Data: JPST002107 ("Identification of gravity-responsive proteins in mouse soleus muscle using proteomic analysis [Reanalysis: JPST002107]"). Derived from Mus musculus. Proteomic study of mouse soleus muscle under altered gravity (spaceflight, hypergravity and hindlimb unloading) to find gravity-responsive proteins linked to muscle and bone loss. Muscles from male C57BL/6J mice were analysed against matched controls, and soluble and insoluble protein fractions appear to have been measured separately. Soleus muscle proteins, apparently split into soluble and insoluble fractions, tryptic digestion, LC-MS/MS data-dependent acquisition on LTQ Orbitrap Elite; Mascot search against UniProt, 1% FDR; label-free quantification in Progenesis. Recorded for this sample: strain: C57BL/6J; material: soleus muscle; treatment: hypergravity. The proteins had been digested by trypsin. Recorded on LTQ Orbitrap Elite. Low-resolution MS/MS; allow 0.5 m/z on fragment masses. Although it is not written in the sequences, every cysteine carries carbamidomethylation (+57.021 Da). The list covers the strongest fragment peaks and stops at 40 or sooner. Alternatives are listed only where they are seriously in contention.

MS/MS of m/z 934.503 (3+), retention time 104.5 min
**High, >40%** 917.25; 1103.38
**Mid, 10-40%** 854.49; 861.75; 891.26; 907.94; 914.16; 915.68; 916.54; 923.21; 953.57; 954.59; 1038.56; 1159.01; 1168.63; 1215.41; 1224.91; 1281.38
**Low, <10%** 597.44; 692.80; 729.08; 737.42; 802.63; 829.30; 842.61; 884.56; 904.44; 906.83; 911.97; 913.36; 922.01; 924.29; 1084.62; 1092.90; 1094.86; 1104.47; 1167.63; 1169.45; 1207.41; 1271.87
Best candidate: LQLLEPFDKW(+31.99)DGKDLEDLQILIK
Chance of being right: 0.70
Lower-ranked matches: nothing close
Labelled peaks:
- y7, 842.61
- y18²⁺, 1103.38
- y19²⁺ +E, 1167.63
- y21³⁺ +LL, 854.49
- y8-H2O, 953.57
- b12-H2O²⁺, 729.08
- b5 or y5-NH3, 597.44
- y9 or b9, 1084.62
- b18²⁺ or y18-NH3²⁺, 1094.86
- b20²⁺ or y20-H2O²⁺, 1215.41
- y8-H2O 13C, 954.59